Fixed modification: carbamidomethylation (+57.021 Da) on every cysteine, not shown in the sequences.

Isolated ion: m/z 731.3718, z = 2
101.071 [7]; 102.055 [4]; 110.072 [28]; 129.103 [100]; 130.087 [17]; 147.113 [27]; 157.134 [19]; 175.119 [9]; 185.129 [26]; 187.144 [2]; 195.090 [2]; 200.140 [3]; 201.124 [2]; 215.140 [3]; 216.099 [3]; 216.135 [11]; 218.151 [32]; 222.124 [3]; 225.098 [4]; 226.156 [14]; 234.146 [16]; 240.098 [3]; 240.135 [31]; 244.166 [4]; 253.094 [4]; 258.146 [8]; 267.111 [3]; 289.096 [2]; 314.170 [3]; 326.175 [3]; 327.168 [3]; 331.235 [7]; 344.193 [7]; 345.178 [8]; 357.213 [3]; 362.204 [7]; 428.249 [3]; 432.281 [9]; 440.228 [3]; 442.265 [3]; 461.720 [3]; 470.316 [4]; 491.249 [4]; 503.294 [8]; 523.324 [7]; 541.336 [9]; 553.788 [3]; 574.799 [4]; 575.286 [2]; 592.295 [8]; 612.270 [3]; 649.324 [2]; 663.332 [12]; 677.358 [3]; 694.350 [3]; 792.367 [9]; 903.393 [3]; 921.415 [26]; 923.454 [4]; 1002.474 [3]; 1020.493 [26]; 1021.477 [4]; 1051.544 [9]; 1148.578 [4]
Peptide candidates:
1. LAEKVEEATEQSK (confidence 0.99)
Mods: none | Bonds covered: 11 of 12 | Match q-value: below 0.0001 | Protein match: dolichyl-phosphate-mannose--protein mannosyltransferase (NCU01912, V5IRE4)
Fragment assignments:
Imm-Q	101.071
Imm-E	102.055
y1-H2O	129.103
y1-NH3	130.087
y1	147.113
a2	157.134
b2	185.129
internal-QS	216.099
y2-H2O	216.135
y2	234.146
internal-EK-H2O	240.135
internal-EK	258.146
b3	314.170
y3-H2O	344.193
y3-NH3	345.178
internal-EKV	357.213
y3	362.204
internal-AEKV	428.249
b4	442.265
y4	491.249
b5-H2O	523.324
b5	541.336
y10++	574.799
y5	592.295
b12-H2O++	649.324
y6	663.332
y7	792.367
y8-H2O	903.393
y8	921.415
y9-H2O	1002.474
y9	1020.493
y10	1148.578

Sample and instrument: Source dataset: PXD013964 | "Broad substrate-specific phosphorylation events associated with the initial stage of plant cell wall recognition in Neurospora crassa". Source organism: Neurospora crassa. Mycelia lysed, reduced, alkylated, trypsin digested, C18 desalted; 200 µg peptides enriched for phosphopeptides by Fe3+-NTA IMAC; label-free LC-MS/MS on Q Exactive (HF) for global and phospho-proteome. The sample: strain: FGSC 2489; genotype: wild type; medium: Vogel's salts, pre-grown on 2% sucrose; treatment: cellobiose; dose: 0.5%; time: 2 minute. Digest: trypsin.